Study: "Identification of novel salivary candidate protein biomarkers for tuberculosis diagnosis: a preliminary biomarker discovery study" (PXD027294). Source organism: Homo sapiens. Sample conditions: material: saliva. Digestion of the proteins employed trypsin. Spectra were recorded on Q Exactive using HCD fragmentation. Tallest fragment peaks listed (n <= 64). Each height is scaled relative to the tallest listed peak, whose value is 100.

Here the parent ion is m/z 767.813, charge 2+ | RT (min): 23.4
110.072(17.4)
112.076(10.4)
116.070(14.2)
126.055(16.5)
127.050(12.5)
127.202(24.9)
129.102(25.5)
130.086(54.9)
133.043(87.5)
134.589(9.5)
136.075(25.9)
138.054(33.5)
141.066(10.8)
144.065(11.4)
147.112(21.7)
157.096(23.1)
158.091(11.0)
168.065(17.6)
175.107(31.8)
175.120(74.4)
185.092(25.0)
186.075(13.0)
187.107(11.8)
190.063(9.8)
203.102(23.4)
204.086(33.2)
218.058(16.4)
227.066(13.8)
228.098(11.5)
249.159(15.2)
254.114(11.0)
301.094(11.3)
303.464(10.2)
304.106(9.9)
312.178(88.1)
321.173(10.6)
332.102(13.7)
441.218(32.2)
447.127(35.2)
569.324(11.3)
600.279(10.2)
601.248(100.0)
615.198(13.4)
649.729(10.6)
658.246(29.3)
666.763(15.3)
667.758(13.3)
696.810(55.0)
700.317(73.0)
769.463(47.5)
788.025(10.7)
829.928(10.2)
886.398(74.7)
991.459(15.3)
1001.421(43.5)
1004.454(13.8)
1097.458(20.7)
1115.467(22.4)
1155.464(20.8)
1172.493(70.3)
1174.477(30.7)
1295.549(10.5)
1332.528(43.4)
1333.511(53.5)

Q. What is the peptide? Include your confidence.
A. TTC(cam)GNDWVC(cam)EHR (0.99)

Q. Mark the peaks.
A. immonium H = 110.072, immonium C(cam) = 133.043, y1-NH3 = 158.091, a2 = 175.107, y1 = 175.120, b2-H2O = 185.092, internal C(cam)G-CO = 190.063, b2 = 203.102, internal C(cam)G = 218.058, y2 = 312.178, internal C(cam)GN = 332.102, y3 = 441.218, internal C(cam)GND = 447.127, y4 = 601.248, y10-NH3(2+) = 658.246, y10(2+) = 666.763, y5 = 700.317, y6 = 886.398, y7 = 1001.421, y8-H2O = 1097.458, y8 = 1115.467, y9-NH3 = 1155.464, y9 = 1172.493, y10 = 1332.528

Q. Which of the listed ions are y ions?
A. y1, y2, y3, y4, y5, y6, y7, y8, y9 and y10.

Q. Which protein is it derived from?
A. Pancreatic alpha-amylase (AMY2A, P04746), residues 391 to 402 (not unique: other genes encoding it, 2).